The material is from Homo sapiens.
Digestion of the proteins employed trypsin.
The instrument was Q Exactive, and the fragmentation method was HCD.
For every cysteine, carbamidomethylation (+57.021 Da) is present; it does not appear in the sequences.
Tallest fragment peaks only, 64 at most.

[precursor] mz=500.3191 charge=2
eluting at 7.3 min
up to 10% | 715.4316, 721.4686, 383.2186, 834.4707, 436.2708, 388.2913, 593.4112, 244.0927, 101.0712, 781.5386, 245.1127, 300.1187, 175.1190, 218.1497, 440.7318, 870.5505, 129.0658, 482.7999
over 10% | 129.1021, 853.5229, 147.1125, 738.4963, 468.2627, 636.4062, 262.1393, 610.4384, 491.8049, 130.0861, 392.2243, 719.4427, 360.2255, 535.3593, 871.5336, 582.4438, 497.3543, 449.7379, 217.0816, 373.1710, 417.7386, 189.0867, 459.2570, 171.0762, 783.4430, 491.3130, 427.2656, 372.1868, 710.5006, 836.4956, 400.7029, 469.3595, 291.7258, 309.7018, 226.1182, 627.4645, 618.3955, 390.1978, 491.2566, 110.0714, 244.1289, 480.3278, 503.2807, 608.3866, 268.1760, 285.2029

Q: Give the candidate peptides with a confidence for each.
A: {"KRLVIQDK": "secure"}

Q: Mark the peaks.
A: imm(Q) at 101.0712, y(1)-H2O at 129.1021, y(1)-NH3 at 130.0861, y(1) at 147.1125, internal QD at 244.0927, y(2)-H2O at 244.1289, y(2)-NH3 at 245.1127, y(2) at 262.1393, b(2)-NH3 at 268.1760, b(2) at 285.2029, y(3)-H2O at 372.1868, y(3)-NH3 at 373.1710, y(3) at 390.1978, b(7)++ at 427.2656, y(7)++ at 436.2708, a(4) at 469.3595, b(4)-NH3 at 480.3278, precursor-H2O++ at 491.3130, precursor-NH3++ at 491.8049, b(4) at 497.3543, y(4) at 503.2807, a(5) at 582.4438, b(5)-NH3 at 593.4112, b(5) at 610.4384, a(6) at 710.5006, y(6) at 715.4316, b(6)-NH3 at 721.4686, b(6) at 738.4963, b(7)-NH3 at 836.4956, b(7) at 853.5229, y(7) at 871.5336